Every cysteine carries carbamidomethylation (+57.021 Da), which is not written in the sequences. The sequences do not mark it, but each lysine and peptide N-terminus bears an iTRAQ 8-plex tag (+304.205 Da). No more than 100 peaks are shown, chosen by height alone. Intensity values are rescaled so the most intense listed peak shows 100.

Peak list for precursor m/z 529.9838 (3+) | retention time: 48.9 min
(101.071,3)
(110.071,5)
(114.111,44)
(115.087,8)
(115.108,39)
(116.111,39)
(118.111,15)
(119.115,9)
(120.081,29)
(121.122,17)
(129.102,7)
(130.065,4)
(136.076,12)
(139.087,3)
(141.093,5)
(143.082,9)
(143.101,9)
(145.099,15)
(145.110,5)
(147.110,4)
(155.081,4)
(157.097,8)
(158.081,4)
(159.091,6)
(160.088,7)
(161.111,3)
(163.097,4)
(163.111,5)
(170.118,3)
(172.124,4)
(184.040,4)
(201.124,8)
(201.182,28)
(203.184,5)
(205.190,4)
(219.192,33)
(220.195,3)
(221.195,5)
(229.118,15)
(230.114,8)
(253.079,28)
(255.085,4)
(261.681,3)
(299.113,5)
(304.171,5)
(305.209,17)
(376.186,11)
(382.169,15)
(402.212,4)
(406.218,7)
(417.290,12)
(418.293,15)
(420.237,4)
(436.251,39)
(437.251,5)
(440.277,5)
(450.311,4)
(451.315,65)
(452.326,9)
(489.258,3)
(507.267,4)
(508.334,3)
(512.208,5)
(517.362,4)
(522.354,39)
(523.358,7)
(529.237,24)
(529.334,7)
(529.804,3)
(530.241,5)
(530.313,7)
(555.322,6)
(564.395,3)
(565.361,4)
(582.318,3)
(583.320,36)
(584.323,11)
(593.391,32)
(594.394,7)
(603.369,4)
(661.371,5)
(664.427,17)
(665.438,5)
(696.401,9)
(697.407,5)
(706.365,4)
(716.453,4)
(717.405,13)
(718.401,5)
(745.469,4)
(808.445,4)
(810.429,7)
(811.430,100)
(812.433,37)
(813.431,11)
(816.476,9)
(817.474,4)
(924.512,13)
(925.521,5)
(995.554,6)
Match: MFIDIAAAK
Match confidence: 0.99
Close rivals: nothing close
PTMs: only the fixed ones
Molecular formula: C59[13C]14H122N16[15N]2O18S
Calculated monoisotopic mass: 1586.9316 Da
Precursor error: -1.3 ppm
Matched intensity: 58%
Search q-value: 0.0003
Order taken from the database: none
What each peak is: reporter ion at 114.11 | AA-CO internal at 115.09 | reporter ion at 115.11 | reporter ion at 116.11 | reporter ion at 118.11 | reporter ion at 119.12 | reporter ion at 121.12 | AA internal at 143.08 | ID-CO internal at 201.12 | ID internal at 229.12 | y2++ at 261.68 | cleaved tag at 305.21 | FID internal at 376.19 | b1 at 436.25 | b1 isotope at 437.25 | y1 at 451.32 | y2 at 522.35 | y2 isotope at 523.36 | a2 at 555.32 | b2 at 583.32 | b2 isotope at 584.32 | y3 at 593.39 | y3 isotope at 594.39 | y4 at 664.43 | b3 at 696.40 | b3 isotope at 697.41 | b4 at 811.43 | b4 isotope at 812.43 | b4 2nd isotope at 813.43 | b5 at 924.51 | b5 isotope at 925.52 | b6 at 995.55

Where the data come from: The biological material was derived from Penaeus vannamei. Sample conditions: material: hepatopancreas; treatment: white spot syndrome virus infection; time: 12 h post infection. Enzyme used for proteolysis: trypsin. Data acquired on Q Exactive HF.